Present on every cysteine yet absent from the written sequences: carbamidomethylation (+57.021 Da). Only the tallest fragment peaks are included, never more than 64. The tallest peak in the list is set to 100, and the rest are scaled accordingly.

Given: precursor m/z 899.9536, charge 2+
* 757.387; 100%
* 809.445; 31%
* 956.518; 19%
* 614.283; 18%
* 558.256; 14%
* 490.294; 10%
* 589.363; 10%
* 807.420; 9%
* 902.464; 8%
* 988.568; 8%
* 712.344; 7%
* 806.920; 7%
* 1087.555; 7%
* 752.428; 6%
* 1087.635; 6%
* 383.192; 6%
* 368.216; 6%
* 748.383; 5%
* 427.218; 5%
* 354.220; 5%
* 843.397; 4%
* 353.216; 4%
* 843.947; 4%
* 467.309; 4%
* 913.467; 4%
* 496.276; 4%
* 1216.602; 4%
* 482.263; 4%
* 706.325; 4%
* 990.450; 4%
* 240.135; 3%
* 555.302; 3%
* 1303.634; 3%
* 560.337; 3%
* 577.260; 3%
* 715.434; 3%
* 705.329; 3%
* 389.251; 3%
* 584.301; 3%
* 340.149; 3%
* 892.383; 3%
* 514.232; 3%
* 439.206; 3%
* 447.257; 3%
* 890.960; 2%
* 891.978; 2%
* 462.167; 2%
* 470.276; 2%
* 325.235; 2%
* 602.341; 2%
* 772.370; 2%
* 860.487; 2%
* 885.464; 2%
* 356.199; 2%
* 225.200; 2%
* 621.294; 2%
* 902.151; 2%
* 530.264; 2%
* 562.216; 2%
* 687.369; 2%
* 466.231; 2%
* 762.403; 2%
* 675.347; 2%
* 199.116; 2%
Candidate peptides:
1. ADVPLSEMFGYVTTLR (almost certain)
Modified residues: none
Monoisotopic mass: 1797.8971 Da
Precursor error: -2.5 ppm
Share of listed intensity explained: 64%
Observed mass: 1797.893 Da
Assigned peaks:
b4	383.19
y3	389.25
internal-PLSE	427.22
y4	490.29
b5	496.28
internal-PLSEM	558.26
y5	589.36
internal-PLSEMF	705.33
b7	712.34
y13-H2O(2+)	748.38
y6	752.43
y13(2+)	757.39
y14(2+)	806.92
y14(2+) M+1	807.42
y7	809.45
b8	843.40
precursor-H2O(2+)	890.96
y8	956.52
b9	990.45
y9	1087.56
y10	1216.60
y11	1303.63

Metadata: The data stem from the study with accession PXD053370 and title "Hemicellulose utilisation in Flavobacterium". The material is from Flavobacterium sp. F52. Sample details: strain: DSM2064 (UW101); material: whole cells; medium: minimal A medium with xyloglucan. Proteins were cut into peptides with trypsin. The instrument used was Orbitrap Fusion.